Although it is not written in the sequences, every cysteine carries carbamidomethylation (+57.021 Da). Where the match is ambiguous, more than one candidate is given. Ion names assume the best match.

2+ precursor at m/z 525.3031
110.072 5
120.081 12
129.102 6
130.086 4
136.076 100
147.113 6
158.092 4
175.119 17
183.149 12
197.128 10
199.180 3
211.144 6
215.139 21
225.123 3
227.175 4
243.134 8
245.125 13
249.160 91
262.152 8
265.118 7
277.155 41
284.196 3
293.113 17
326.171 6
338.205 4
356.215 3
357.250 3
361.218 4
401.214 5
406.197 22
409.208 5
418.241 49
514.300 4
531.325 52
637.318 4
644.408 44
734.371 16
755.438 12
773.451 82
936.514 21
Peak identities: 175.119 (y1) | 262.152 (y2) | 361.218 (y3) | 418.241 (y4) | 531.325 (y5) | 644.408 (y6) | 773.451 (y7) | 936.514 (y8) | 277.155 (b2) | 406.197 (b3) | 158.092 (y1-NH3) | 245.125 (y2-NH3) | 401.214 (y4-NH3) | 514.300 (y5-NH3) | 755.438 (y7-H2O) | 249.160 (a2) | 199.180 (internal IL-CO) | 215.139 (internal EI-CO) | 225.123 (internal EI-H2O) | 227.175 (internal IL) | 243.134 (internal EI) | 265.118 (internal YE-CO) | 284.196 (internal ILG) | 293.113 (internal YE) | 338.205 (internal EIL-H2O) | 356.215 (internal EIL) | 136.076 (imm. Y)
Hits:
1. LYEILGVSR (0.99)
Formula: C48H80N12O14
Calculated mass: 1048.5917 Da
Error: -0.0 ppm
Explained intensity: 87%
Cleavages seen: 8 of 8
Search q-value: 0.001
Order not fixed by the main ion series: none

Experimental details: Species listed for the study: Spodoptera frugiperda and Trichoplusia ni. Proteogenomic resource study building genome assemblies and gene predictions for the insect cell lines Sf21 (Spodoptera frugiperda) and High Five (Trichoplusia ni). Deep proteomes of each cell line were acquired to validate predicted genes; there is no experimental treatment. The enzyme used for digestion was trypsin. Processing: isotope clusters collapsed and converted to charge 1; other peaks left as measured.